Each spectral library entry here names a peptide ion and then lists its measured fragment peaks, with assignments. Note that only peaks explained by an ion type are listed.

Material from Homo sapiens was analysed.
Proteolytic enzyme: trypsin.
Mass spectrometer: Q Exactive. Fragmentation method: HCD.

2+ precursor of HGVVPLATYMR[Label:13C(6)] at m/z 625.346
(104.053, 2) [M immonium],
(110.072, 100) [H immonium],
(129.102, 3) [GV-CO internal],
(136.076, 7) [Y immonium],
(157.097, 2) [GV internal],
(167.093, 9) [a2+],
(169.134, 3) [VP-CO internal],
(181.139, 11) [y1+],
(183.149, 7) [PL-CO internal],
(195.088, 72) [b2+],
(197.128, 3) [VP internal],
(211.144, 7) [PL internal],
(266.161, 8) [a3+],
(276.145, 33) [b3-H2O+],
(282.181, 3) [PLA internal],
(294.156, 65) [b3+],
(365.229, 15) [a4+],
(383.232, 2) [PLAT internal],
(393.225, 35) [b4+],
(429.237, 3) [y7++],
(458.217, 2) [y3-NH3+],
(576.287, 3) [y4+],
(616.338, 6) [parent-H2O++],
(647.328, 5) [y5+],
(760.413, 4) [y6+],
(839.447, 2) [y7-H2O+],
(840.441, 6) [y7-NH3+],
(857.465, 96) [y7+],
(939.514, 2) [y8-NH3+],
(956.534, 33) [y8+],
(1055.601, 20) [y9+],
(1112.623, 45) [y10+]
Match confidence: very strong

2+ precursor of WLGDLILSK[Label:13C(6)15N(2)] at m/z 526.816
(137.117, 22) [y1-H2O+],
(155.127, 18) [y1+],
(159.092, 100) [W immonium],
(224.149, 6) [y2-H2O+],
(242.159, 43) [y2+],
(272.176, 88) [a2+],
(286.140, 35) [LGD internal],
(355.243, 46) [y3+],
(399.224, 35) [LGDL internal],
(468.326, 15) [y4+],
(581.412, 15) [y5+],
(696.437, 6) [y6+],
(753.460, 73) [y7+],
(866.544, 38) [y8+]
Match confidence: very strong

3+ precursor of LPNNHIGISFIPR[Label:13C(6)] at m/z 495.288
(110.072, 26) [H immonium],
(120.081, 18) [F immonium],
(143.118, 8) [IG-CO internal],
(171.113, 4) [IG internal],
(181.140, 11) [y1+],
(183.149, 19) [a2+],
(207.113, 10) [SF-CO internal],
(211.145, 10) [b2+],
(212.103, 10) [PN internal],
(223.156, 4) [HI-CO internal],
(235.107, 4) [SF internal],
(251.151, 4) [HI internal],
(252.109, 6) [NH internal],
(261.165, 19) [y2-NH3+],
(278.192, 36) [y2+],
(288.648, 8) [b5++],
(326.147, 13) [PNN internal],
(366.151, 7) [NNH internal],
(373.701, 13) [b7++],
(391.276, 22) [y3+],
(457.591, 13) [y12+++],
(463.205, 37) [PNNH internal],
(479.235, 5) [NNHI internal],
(523.317, 6) [y9++],
(538.346, 28) [y4+],
(548.295, 10) [a5+],
(559.265, 7) [b5-NH3+],
(576.289, 28) [b5+],
(625.378, 72) [y5+],
(628.850, 8) [y11-NH3++],
(633.311, 15) [PNNHIG internal],
(637.361, 16) [y11++],
(677.378, 9) [y12-NH3++],
(685.886, 39) [y12++],
(738.462, 16) [y6+],
(746.394, 10) [b7+],
(795.483, 100) [y7+],
(908.568, 29) [y8+],
(1045.619, 8) [y9+]
Match confidence: very strong

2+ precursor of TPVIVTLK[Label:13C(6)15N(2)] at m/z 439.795
(137.117, 20) [y1-H2O+],
(155.127, 38) [y1+],
(169.134, 52) [PV-CO internal],
(171.113, 47) [a2+],
(173.129, 2) [VT-CO internal],
(181.097, 4) [b2-H2O+],
(185.165, 12) [VI-CO internal],
(187.144, 3) [TL-CO internal],
(197.129, 34) [PV internal],
(199.108, 26) [b2+],
(201.125, 4) [VT internal],
(213.160, 15) [VI internal],
(215.140, 2) [TL internal],
(250.202, 2) [y2-H2O+],
(268.211, 19) [y2+],
(280.166, 6) [b3-H2O+],
(296.197, 11) [IVT-H2O internal],
(298.176, 15) [b3+],
(310.213, 14) [PVI internal],
(312.228, 3) [VIV internal],
(314.208, 11) [IVT internal],
(351.246, 3) [y3-H2O+],
(369.259, 32) [y3+],
(380.264, 2) [y7-H2O++],
(383.266, 2) [a4+],
(389.270, 100) [y7++],
(393.250, 3) [b4-H2O+],
(409.281, 11) [PVIV internal],
(411.260, 6) [b4+],
(413.277, 8) [VIVT internal],
(427.293, 2) [IVTL internal],
(430.789, 4) [parent-H2O++],
(450.316, 3) [y4-H2O+],
(468.328, 31) [y4+],
(492.320, 7) [b5-H2O+],
(510.330, 8) [b5+],
(563.403, 3) [y5-H2O+],
(581.412, 81) [y5+],
(593.363, 4) [b6-H2O+],
(662.470, 2) [y6-H2O+],
(680.480, 67) [y6+],
(777.533, 20) [y7+]
Match confidence: very strong